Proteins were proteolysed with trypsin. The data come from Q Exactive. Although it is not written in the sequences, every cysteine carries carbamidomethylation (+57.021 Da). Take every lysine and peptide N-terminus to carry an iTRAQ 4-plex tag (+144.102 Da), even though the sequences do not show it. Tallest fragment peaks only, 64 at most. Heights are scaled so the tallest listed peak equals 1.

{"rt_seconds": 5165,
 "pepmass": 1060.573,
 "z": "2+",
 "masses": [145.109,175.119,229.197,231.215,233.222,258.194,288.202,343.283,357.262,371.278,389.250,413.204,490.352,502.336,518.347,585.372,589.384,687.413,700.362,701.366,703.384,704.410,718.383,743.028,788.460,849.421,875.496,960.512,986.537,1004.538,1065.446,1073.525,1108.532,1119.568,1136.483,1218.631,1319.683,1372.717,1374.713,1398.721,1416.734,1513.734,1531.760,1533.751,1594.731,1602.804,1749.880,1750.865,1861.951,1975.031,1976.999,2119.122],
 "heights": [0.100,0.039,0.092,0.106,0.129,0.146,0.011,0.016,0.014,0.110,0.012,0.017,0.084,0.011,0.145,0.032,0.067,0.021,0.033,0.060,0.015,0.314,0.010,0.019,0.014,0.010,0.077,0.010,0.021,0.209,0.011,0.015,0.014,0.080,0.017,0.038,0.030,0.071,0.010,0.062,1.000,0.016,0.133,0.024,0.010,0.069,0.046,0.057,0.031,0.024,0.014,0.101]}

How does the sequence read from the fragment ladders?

With a charge of 2+, the precursor at m/z 1060.573 amounts to 2119.131 Da as a neutral molecule.

y ions, from the C-terminus, starting at water plus a proton (19.018):
y1 175.119: +156.101 = R
y2 288.202: +113.083 = L/I
y3 389.250: +101.048 = T
y4 502.336: +113.086 = L/I
y6 687.413: +185.077 = a mass that would fit A + N, or G + Q
y7 788.460: +101.047 = T
y8 875.496: +87.036 = S
y9 1004.538: +129.042 = E
y10 1119.568: +115.030 = D
y11 1218.631: +99.063 = V
y12 1319.683: +101.052 = T
y13 1416.734: +97.051 = P
y14 1531.760: +115.026 = D
y15 1602.804: +71.044 = A
y16 1749.880: +147.076 = F
Last y ion to whole peptide (MH+): 370.26 = possibly L/I + L/I, after taking off the terminal +144.10

Reading from the N-terminal end, the b series starts at a proton (1.007):
b1 258.194: +257.187 = L/I with the terminal +144.10
b2 371.278: +113.084 = L/I
b3 518.347: +147.069 = F
b4 589.384: +71.037 = A
b5 704.410: +115.026 = D

Result: LLFADPTVDEST[185.077 Da]LTLR, incomplete where a mass is shown. Any L could be I.

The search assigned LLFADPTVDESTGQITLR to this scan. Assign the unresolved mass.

185.077: GQ, 185.080 by calculation
Whole peptide: calculated 2119.128 Da, measured 2119.131.

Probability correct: 99%
Assigned peaks:
* 175.12 = y1
* 288.20 = y2
* 389.25 = y3
* 502.34 = y4
* 687.41 = y6
* 788.46 = y7
* 875.50 = y8
* 1004.54 = y9
* 1119.57 = y10
* 1218.63 = y11
* 1319.68 = y12
* 1416.73 = y13
* 1531.76 = y14
* 1602.80 = y15
* 1749.88 = y16
* 258.19 = b1
* 371.28 = b2
* 518.35 = b3
* 589.38 = b4
* 704.41 = b5
* 1398.72 = y13-H2O
* 700.36 = y13-NH3++
* 343.28 = a2
* 490.35 = a3
* 413.20 = internal-DPTV
* 145.11 = tag ion